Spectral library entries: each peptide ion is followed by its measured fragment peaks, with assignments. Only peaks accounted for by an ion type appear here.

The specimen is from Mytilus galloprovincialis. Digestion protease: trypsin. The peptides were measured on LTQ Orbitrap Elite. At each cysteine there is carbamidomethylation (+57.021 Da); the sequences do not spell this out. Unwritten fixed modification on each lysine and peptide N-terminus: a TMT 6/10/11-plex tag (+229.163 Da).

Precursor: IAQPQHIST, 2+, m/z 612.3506
101.0705 2 immonium Q
110.0711 68 immonium H
173.1283 1 internal IS-28
198.1233 2 internal QP-28
200.1032 1 internal AQ
201.1232 1 internal IS
207.0972 1 y2
223.1552 9 internal HI-28
226.1184 9 internal QP
230.1701 11 tag ion
251.1499 6 internal HI
315.2590 6 a1
338.1817 1 internal HIS
343.2542 9 b1
363.1781 2 internal PQH
414.2916 24 b2
457.2396 2 y4
476.2595 1 internal PQHI
514.3548 8 a3
525.3241 4 b3-17
542.3495 100 b3
639.4017 4 b4
682.3464 2 y6
739.4659 26 a5
750.4348 2 b5-17
767.4607 80 b5
876.5256 2 a6
904.5206 2 b6
Estimated confidence: near certain, 99%

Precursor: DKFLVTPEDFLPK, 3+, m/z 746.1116
120.0809 19 immonium F
230.1703 32 tag ion
342.1303 17 internal PED
376.2766 21 y1
473.3290 100 y2
489.1990 4 internal PEDF
848.5073 10 y5
849.5197 13 b3
962.6083 27 b4
1061.6864 6 b5
1074.6013 14 y7
1162.7123 10 b6
1503.8296 9 b9
Estimated confidence: near certain, 99%

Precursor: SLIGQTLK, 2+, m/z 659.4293
230.1702 100 tag ion
289.2078 11 a1
317.2030 42 b1
376.2752 23 y1
402.2919 16 a2
430.2873 22 b2
515.3745 10 a3
543.3703 28 b3
590.4082 21 y3
728.4470 30 b5
775.4872 36 y5
829.4965 14 b6
888.5708 25 y6
Estimated confidence: near certain, 98%

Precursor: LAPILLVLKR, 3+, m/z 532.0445
175.1187 49 y1
230.1698 100 tag ion
315.2598 21 a1
343.2540 30 b1
414.2908 96 b2
515.3514 17 y2-17
624.4270 69 b4
628.4313 58 y3-17
727.5018 34 y4-17
737.5105 78 b5
744.5260 25 y4
840.5837 32 y5-17
850.5917 28 b6
857.6108 33 y5
970.6926 52 y6
1180.8326 64 y8
Estimated confidence: near certain, 99%